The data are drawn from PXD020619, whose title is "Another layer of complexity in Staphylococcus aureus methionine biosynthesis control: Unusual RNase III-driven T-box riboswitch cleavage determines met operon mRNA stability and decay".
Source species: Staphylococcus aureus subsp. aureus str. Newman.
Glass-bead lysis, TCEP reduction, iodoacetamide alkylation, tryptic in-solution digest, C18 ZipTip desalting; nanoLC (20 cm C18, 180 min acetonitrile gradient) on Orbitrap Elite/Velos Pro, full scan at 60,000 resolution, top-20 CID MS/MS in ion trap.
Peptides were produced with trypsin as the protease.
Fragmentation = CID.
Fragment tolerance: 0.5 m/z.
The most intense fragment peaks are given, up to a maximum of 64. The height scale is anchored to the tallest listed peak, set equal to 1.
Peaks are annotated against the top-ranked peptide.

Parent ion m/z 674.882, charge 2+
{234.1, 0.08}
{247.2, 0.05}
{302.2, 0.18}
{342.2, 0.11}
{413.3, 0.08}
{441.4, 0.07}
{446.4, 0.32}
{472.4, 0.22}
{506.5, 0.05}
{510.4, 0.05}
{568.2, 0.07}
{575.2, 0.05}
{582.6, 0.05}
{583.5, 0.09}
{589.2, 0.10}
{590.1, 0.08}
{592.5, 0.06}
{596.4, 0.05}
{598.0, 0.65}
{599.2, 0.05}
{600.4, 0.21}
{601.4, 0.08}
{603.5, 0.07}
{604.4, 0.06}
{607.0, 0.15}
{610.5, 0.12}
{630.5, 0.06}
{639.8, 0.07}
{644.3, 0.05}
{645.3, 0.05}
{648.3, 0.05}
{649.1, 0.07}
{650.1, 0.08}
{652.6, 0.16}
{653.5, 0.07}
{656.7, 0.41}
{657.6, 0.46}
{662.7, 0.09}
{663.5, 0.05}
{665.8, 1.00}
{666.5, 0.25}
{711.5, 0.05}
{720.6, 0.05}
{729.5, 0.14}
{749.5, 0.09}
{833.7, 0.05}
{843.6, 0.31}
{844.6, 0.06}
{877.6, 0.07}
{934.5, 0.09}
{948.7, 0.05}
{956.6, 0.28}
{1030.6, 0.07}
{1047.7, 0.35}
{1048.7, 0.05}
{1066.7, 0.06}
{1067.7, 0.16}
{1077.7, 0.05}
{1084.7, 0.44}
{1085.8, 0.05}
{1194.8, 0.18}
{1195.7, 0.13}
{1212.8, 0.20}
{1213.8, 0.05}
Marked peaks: {"y2 +FK(+8.01)": 302.2, "y4 +GI": 472.4, "y5 +Q": 600.4, "y6 +E": 729.5, "y7 +N": 843.6, "y8 +L": 956.6, "y9 +Q": 1084.7, "y10 +Q": 1212.8, "y10 2+": 607.0, "b4": 506.5, "b6 +NE": 749.5, "b7 +Q": 877.6, "b8 +G": 934.5, "b9 +I": 1047.7, "b10 +F": 1194.8, "y5-NH3": 583.5, "y6-H2O": 711.5, "y9-H2O": 1066.7, "y9-NH3": 1067.7, "b2-H2O": 247.2, "b5-NH3": 603.5, "b9-NH3": 1030.6, "a5": 592.5, "b10 2+ or y10-H2O 2+": 598.0, "precursor-H2O 2+": 665.8, "y5 isotope": 601.4, "y7 isotope": 844.6, "b9 isotope": 1048.7, "y9 isotope": 1085.8, "y10 isotope": 1213.8}
ID: K(+8.01)QQLNEQGIFK(+8.01)
Assignment confidence: confident
Could also be: none close
Chemical formula: C47[13C]12H97N13[15N]4O18 | Calculated monoisotopic mass: 1347.7481 Da | Protein: Peptide methionine sulfoxide reductase MsrA 2 (msrA2, P65445) | Observed mass: 1347.749 Da